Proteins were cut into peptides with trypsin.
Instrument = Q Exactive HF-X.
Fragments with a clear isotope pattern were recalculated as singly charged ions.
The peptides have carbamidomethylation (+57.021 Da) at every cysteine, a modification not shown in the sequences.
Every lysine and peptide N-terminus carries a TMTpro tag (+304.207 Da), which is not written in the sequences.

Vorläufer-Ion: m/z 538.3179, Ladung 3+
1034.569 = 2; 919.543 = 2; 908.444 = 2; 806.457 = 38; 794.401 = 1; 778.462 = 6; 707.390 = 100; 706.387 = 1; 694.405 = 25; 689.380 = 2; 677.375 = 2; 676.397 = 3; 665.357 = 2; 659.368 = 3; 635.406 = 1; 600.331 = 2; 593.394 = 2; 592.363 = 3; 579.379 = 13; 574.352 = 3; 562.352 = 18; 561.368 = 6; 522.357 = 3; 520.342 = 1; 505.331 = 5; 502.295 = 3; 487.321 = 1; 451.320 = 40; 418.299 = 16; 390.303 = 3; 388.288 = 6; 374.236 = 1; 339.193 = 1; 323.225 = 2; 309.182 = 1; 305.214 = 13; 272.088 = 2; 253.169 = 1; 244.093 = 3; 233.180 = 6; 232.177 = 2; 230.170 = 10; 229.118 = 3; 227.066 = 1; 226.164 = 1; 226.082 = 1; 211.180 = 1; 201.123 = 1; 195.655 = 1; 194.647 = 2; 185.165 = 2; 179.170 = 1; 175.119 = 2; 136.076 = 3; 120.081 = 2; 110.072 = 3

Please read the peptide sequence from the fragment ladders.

Taking the precursor at m/z 538.3179 with its charge of 3+, we get a neutral mass of 1611.932 Da.

Start at 19.018 (water plus a proton) and follow the y series from the C-terminus:
y1 451.320: +432.302 = K(+304.21)
y2 579.379: +128.059 = Q
y3 694.405: +115.026 = D
MH+ exceeds the last y ion by 918.53, corresponding to a gap of unknown composition

Here is the b series, read from the N-terminus and starting from a proton (1.007):
b1 418.299: +417.292 = L/I with the terminal +304.21
b2 505.331: +87.032 = S
b3 592.363: +87.032 = S
b4 707.390: +115.027 = D
b5 806.457: +99.067 = V
b6 919.543: +113.086 = L/I
b7 1034.569: +115.026 = D
Step from the final b ion to the whole peptide (MH+ - H2O): 560.36 = possibly K(+304.21) + Q

Assigned peptide ISSDVIDQK, theoretical mass 1611.933 Da. Note that the steps do not separate L from I.

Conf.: confident
Fragment assignments:
y_1 451.320
y_1^2 226.164
y_2 579.379
y_3 694.405
b_1 418.299
b_2 505.331
b_3 592.363
b_4 707.390
b_5 806.457
b_6 919.543
b_7 1034.569
y_2-18 561.368
y_2-17 562.352
y_3-18 676.397
y_3-17 677.375
y_3-17^2 339.193
y_6-18^2 502.295
b_2-18 487.321
b_3-18 574.352
b_4-18 689.380
a_1 390.303
a_5 778.462
internal ID-28 201.123
internal ID 229.118
internal DQ 244.093
cleaved tag 305.214